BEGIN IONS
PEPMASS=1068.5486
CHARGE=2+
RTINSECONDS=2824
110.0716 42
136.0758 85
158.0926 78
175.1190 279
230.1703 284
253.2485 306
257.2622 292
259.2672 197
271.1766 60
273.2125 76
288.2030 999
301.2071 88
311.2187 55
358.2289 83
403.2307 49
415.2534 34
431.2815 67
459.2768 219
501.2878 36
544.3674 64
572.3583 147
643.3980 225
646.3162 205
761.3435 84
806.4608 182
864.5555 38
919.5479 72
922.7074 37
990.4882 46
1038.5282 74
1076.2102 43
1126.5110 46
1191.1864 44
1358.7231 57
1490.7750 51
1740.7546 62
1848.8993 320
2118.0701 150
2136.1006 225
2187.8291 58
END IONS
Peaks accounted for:
- 288.2030: y2
- 1848.8993: b15
- 230.1703: cleaved tag
- 175.1190: y1
- 643.3980: b5
- 2136.1006: precursor
- 459.2768: b3
- 646.3162: y5
- 806.4608: b6
- 572.3583: b4
- 301.2071: b1
- 136.0758: imm(Y)
- 761.3435: y6
- 358.2289: b2
- 158.0926: y1-NH3
- 273.2125: a1
- 919.5479: b7
- 431.2815: a3
- 544.3674: a4
- 271.1766: y2-NH3
- 1358.7231: b11-NH3
- 1490.7750: b12
- 403.2307: y3
Sequences that fit: {"(tmt)-AGTIAYLANRDDNEDLR": "99%"}
Chemical formula: C87[13C]4H147N26[15N]O32 | Intensity explained: 72% | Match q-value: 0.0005 | Specificity: one end was not made by the enzyme | Order not shown by the fragments: A8-D11, N13-E14

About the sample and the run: Sample: Lathyrus oleraceus subsp. oleraceus. Sample conditions: material: seed protein isolate. The peptides come from proteins digested with trypsin. Instrument for these spectra: Q Exactive.